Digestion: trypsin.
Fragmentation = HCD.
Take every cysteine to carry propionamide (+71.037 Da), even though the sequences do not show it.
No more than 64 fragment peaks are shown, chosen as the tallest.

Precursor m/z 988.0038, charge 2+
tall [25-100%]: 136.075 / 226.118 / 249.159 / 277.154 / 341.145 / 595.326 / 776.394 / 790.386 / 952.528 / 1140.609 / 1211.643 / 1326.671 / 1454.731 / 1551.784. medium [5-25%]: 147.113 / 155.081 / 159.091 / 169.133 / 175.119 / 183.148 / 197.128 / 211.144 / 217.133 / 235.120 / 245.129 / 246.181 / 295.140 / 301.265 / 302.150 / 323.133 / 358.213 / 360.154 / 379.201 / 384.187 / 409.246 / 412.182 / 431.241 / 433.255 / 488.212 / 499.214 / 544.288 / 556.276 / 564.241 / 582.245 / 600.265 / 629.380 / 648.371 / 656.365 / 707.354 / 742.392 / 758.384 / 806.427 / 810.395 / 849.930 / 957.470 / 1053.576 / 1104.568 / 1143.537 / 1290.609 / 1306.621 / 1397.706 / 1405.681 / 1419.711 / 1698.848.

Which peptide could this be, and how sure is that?
YIFPGADASTPLFWYVK (confident, 99%)

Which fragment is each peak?
y1 at 147.113, y2 at 246.181, y3 at 409.246, y4 at 595.326, y5 at 742.392, y7 at 952.528, y8 at 1053.576, y9 at 1140.609, y10 at 1211.643, y11 at 1326.671, y12 at 1397.706, y13 at 1454.731, y14 at 1551.784, y14++ at 776.394, y15 at 1698.848, y15++ at 849.930, b2 at 277.154, a2 at 249.159, internal PG at 155.081, internal PL-CO at 183.148, internal PL at 211.144, internal FP-CO at 217.133, internal PGA at 226.118, internal FP at 245.129, internal FPG at 302.150, internal PGAD at 341.145, internal IFP at 358.213, internal PGADA at 412.182, internal PGADAS at 499.214, internal PLFW at 544.288, internal PLFWY at 707.354, internal PLFWYV at 806.427, Y immonium at 136.075, W immonium at 159.091